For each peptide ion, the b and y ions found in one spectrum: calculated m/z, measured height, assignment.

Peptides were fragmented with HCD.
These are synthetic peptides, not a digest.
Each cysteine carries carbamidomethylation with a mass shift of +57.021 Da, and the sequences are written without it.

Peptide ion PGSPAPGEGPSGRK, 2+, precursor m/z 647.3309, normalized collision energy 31
147.11 [8] = y(1)
155.08 [16] = b(2)
242.11 [41] = b(3)
339.17 [6] = b(4)
360.24 [2] = y(3)
410.20 [35] = b(5)
442.73 [57] = y(9)++
478.25 [7] = y(10)++
507.26 [2] = b(6)
526.78 [67] = y(11)++
544.32 [7] = y(5)
570.29 [35] = y(12)++
574.28 [6] = b(13)++
598.80 [14] = y(13)++
601.34 [22] = y(6)
693.32 [7] = b(8)
730.38 [3] = y(7)
750.34 [2] = b(9)
787.41 [8] = y(8)
884.46 [100] = y(9)
955.50 [11] = y(10)
1052.55 [28] = y(11)
1139.58 [5] = y(12)
1196.60 [10] = y(13)

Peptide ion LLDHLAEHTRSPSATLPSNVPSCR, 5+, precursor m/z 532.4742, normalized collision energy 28
175.12 [4] = y(1)
227.18 [1] = b(2)
260.12 [25] = y(4)++
309.66 [1] = y(5)++
335.15 [1] = y(2)
422.18 [9] = y(3)
479.26 [1] = b(4)
510.27 [1] = b(14)+++
515.26 [2] = y(9)++
519.23 [100] = y(4)
543.95 [10] = b(15)+++
581.64 [4] = b(16)+++
601.30 [1] = y(11)++
614.00 [1] = b(17)+++
618.30 [3] = y(5)
637.34 [8] = b(11)++
643.01 [2] = b(18)+++
644.82 [1] = y(12)++
681.02 [1] = b(19)+++
693.35 [1] = y(13)++
714.04 [1] = b(20)+++
729.38 [1] = b(13)++
732.35 [2] = y(6)
764.90 [3] = b(14)++
815.42 [21] = b(15)++
871.96 [30] = b(16)++
964.01 [3] = b(18)++
1021.03 [4] = b(19)++

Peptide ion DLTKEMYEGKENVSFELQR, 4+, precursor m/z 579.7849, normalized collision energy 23
175.12 [9] = y(1)
208.63 [4] = y(3)++
229.12 [23] = b(2)
273.16 [4] = y(4)++
303.18 [20] = y(2)
330.17 [4] = b(3)
346.69 [30] = y(5)++
390.21 [16] = y(6)++
416.26 [60] = y(3)
441.21 [2] = b(7)++
480.22 [2] = b(12)+++
505.73 [5] = b(8)++
513.24 [4] = b(13)+++
533.60 [5] = y(13)+++
542.26 [20] = b(14)+++
545.30 [77] = y(4)
587.30 [8] = b(5)
653.84 [18] = y(11)++
662.99 [3] = y(16)+++
692.37 [100] = y(5)
696.67 [71] = y(17)+++
718.34 [42] = b(6)
718.36 [42] = y(12)++
719.83 [62] = b(12)++
769.36 [49] = b(13)++
779.40 [30] = y(6)
799.89 [7] = y(13)++
812.88 [32] = b(14)++
881.41 [9] = b(7)
886.41 [9] = b(15)++
950.94 [6] = b(16)++
1010.45 [6] = b(8)

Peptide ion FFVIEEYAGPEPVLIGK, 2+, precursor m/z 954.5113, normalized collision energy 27
147.11 [3] = y(1)
204.13 [58] = y(2)
295.14 [68] = b(2)
317.22 [21] = y(3)
394.21 [55] = b(3)
430.30 [24] = y(4)
507.30 [10] = b(4)
529.37 [1] = y(5)
626.42 [32] = y(6)
636.34 [9] = b(5)
755.47 [1] = y(7)
765.38 [14] = b(6)
852.52 [39] = y(8)
909.54 [100] = y(9)
928.45 [9] = b(7)
980.58 [54] = y(10)
999.48 [11] = b(8)
1056.50 [7] = b(9)
1143.64 [33] = y(11)
1272.68 [24] = y(12)
1282.60 [3] = b(11)
1401.73 [29] = y(13)
1478.72 [3] = b(13)
1514.81 [16] = y(14)
1591.80 [3] = b(14)
1613.88 [4] = y(15)
1704.89 [1] = b(15)

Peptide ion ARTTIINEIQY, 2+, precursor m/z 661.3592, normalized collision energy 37
182.08 [33] = y(1)
310.14 [6] = y(2)
430.24 [7] = b(4)
450.25 [7] = b(8)++
543.32 [25] = b(5)
656.41 [27] = b(6)
770.45 [33] = b(7)
899.49 [100] = b(8)
1012.58 [12] = b(9)

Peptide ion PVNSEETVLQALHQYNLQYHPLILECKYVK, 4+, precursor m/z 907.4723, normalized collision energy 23
147.11 [10] = y(1)
197.13 [100] = b(2)
246.18 [7] = y(2)
311.17 [51] = b(3)
398.20 [17] = b(4)
409.24 [11] = y(3)
527.25 [21] = b(5)
631.86 [28] = y(10)++
656.29 [15] = b(6)
697.37 [7] = y(5)
700.39 [10] = y(11)++
709.87 [12] = b(13)++
757.34 [6] = b(7)
773.90 [12] = b(14)++
782.74 [25] = y(18)+++
789.06 [23] = b(20)+++
820.43 [7] = y(19)+++
826.41 [7] = y(6)
856.40 [12] = b(8)
859.10 [9] = b(22)+++
886.80 [13] = y(21)+++
912.45 [6] = b(16)++
924.49 [14] = y(22)+++
939.50 [10] = y(7)
957.52 [8] = y(23)+++
969.49 [9] = b(9)
977.51 [7] = b(25)+++
991.20 [11] = y(24)+++
1034.21 [13] = y(25)+++
1041.05 [9] = y(16)++
1052.58 [7] = y(8)
1077.23 [10] = y(26)+++
1097.55 [9] = b(10)
1105.08 [18] = y(17)++
1106.24 [11] = y(27)+++
1114.55 [6] = b(19)++
1144.25 [85] = y(28)+++
1173.61 [20] = y(18)++
1177.28 [10] = y(29)+++
1183.08 [9] = b(20)++
1262.72 [39] = y(10)

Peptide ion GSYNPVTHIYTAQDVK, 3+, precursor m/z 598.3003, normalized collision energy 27
145.06 [5] = b(2)
147.11 [4] = y(1)
246.18 [11] = y(2)
308.12 [2] = b(3)
331.18 [1] = y(6)++
361.21 [1] = y(3)
422.17 [4] = b(4)
469.25 [1] = y(8)++
489.27 [1] = y(4)
537.78 [4] = y(9)++
560.30 [2] = y(5)
588.31 [8] = y(10)++
637.84 [4] = y(11)++
661.35 [7] = y(6)
686.37 [100] = y(12)++
743.39 [34] = y(13)++
774.36 [1] = b(14)++
824.41 [10] = y(7)
824.92 [14] = y(14)++
856.39 [1] = b(8)
868.44 [1] = y(15)++
937.50 [4] = y(8)
969.48 [1] = b(9)
1074.56 [3] = y(9)
1175.61 [4] = y(10)

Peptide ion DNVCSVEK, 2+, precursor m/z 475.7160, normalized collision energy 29
147.11 [31] = y(1)
230.08 [81] = b(2)
276.16 [22] = y(2)
329.15 [23] = b(3)
361.18 [10] = y(6)++
375.22 [11] = y(3)
462.26 [56] = y(4)
622.29 [100] = y(5)
721.35 [62] = y(6)

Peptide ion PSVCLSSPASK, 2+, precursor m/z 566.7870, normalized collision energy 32
147.11 [79] = y(1)
185.09 [94] = b(2)
234.14 [49] = y(2)
284.16 [23] = b(3)
402.23 [76] = y(4)
425.21 [14] = y(8)++
444.19 [17] = b(4)
489.27 [38] = y(5)
557.28 [27] = b(5)
576.30 [63] = y(6)
689.38 [61] = y(7)
849.41 [100] = y(8)
948.48 [69] = y(9)
1035.51 [84] = y(10)

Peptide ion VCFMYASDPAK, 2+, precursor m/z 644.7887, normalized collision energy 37
147.11 [20] = y(1)
218.15 [12] = y(2)
260.11 [45] = b(2)
315.20 [100] = y(3)
407.17 [12] = b(3)
430.23 [10] = y(4)
517.26 [12] = y(5)
588.30 [20] = y(6)
751.36 [29] = y(7)
882.40 [23] = y(8)
1029.47 [26] = y(9)
1189.50 [4] = y(10)

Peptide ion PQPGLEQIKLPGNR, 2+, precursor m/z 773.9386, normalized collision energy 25
175.12 [1] = y(1)
226.12 [19] = b(2)
289.16 [1] = y(2)
323.17 [1] = b(3)
346.18 [1] = y(3)
380.19 [1] = b(4)
443.24 [14] = y(4)
493.28 [1] = b(5)
527.80 [1] = y(9)++
556.32 [5] = y(5)
584.35 [1] = y(10)++
612.86 [1] = y(11)++
622.32 [2] = b(6)
661.38 [100] = y(12)++
684.42 [5] = y(6)
725.41 [2] = y(13)++
750.38 [1] = b(7)
797.50 [2] = y(7)
863.46 [2] = b(8)
925.56 [3] = y(8)
991.56 [2] = b(9)
1054.60 [3] = y(9)
1104.64 [5] = b(10)
1167.68 [1] = y(10)
1224.71 [1] = y(11)
1321.76 [23] = y(12)
1372.76 [1] = b(13)

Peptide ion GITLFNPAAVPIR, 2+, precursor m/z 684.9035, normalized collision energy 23
175.12 [5] = y(1)
272.16 [7] = b(3)
362.23 [2] = y(7)++
385.26 [26] = y(3)
484.32 [10] = y(4)
532.31 [8] = b(5)
549.33 [4] = y(10)++
555.36 [5] = y(5)
599.85 [5] = y(11)++
646.36 [16] = b(6)
723.45 [100] = y(7)
814.45 [1] = b(8)
837.49 [16] = y(8)
885.48 [3] = b(9)
984.55 [13] = b(10)
984.56 [13] = y(9)
1097.65 [2] = y(10)
1198.69 [1] = y(11)

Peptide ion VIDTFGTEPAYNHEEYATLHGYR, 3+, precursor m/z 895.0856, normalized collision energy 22
175.12 [18] = y(1)
213.16 [35] = b(2)
328.19 [26] = b(3)
429.23 [28] = b(4)
532.26 [4] = y(4)
576.30 [16] = b(5)
734.37 [5] = b(7)
745.34 [6] = y(12)++
817.43 [6] = y(7)
862.39 [13] = y(14)++
863.41 [15] = b(8)
910.92 [84] = y(15)++
975.44 [20] = y(16)++
1025.97 [23] = y(17)++
1054.48 [100] = y(18)++
1128.01 [44] = y(19)++
1236.05 [56] = y(21)++